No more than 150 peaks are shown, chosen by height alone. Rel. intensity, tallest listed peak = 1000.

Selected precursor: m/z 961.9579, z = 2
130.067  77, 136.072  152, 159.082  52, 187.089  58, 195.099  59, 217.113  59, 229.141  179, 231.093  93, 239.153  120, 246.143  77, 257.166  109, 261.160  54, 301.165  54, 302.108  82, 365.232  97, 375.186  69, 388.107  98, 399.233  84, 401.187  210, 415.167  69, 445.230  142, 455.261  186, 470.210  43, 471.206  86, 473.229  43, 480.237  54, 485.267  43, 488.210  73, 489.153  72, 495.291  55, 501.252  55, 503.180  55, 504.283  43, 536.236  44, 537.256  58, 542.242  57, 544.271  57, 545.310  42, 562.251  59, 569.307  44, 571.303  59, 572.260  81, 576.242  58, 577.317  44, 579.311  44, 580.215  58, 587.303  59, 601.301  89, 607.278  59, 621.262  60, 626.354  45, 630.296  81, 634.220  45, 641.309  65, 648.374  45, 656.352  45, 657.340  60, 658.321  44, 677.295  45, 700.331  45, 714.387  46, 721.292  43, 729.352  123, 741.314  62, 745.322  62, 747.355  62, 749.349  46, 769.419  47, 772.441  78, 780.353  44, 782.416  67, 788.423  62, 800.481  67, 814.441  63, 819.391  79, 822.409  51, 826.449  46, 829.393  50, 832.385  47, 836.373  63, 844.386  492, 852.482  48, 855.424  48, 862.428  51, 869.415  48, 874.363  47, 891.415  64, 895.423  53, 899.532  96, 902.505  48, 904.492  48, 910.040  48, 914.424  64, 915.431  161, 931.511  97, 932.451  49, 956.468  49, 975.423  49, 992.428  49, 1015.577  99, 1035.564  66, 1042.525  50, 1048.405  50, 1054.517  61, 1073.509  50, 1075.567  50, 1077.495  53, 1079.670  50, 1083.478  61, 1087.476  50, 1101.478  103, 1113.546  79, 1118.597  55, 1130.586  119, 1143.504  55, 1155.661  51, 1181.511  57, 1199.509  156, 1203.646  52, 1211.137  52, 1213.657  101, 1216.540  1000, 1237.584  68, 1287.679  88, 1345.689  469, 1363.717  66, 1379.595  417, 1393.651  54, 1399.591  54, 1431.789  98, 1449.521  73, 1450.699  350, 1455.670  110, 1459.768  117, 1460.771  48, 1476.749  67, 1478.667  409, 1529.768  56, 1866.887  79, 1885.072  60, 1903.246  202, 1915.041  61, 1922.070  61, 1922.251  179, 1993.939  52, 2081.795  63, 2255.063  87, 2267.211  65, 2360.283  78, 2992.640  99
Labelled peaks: b10 = 1216.540, b7 = 844.386, b11 = 1379.595, b12 = 1478.667, b3 = 401.187, b8 = 915.431, b10-NH3 = 1199.509, y4 = 445.230, b6 = 729.352, b9 = 1101.478, b5 = 601.301, y2 = 246.143, b4 = 488.210, b9-H2O = 1083.478, b9-H2O^2 = 542.242, y7 = 822.409, a9 = 1073.509, b4-H2O = 470.210
ID: REDSLQDAWDYVQAQV
Match confidence: 99%
Other contenders: nothing close
Mods: none | Precursor error: +10.7 ppm | Explained intensity: 28% | Cleavages seen: 11 of 15 | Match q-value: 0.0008 | Source protein: CD82 antigen (CD82, P27701) | Location: 132-147 | Protein's organism: Homo sapiens | Order taken from the database: R1-D3, Q13-A14, Q15-V16

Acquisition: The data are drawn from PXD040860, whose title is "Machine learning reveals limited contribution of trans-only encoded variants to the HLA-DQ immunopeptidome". The material is from Homo sapiens. Sample details: run type: fraction series; strain: IHW09063; material: HLA-homozygous B lymphoblastoid cells; medium: RPMI with 15% fetal bovine serum and sodium pyruvate; extract: HLA-DQ-bound peptides (SPVL3 antibody affinity eluate); fraction: RP-HPLC fraction 25. Undigested sample; no protease applied. Instrument for these spectra: TripleTOF 5600.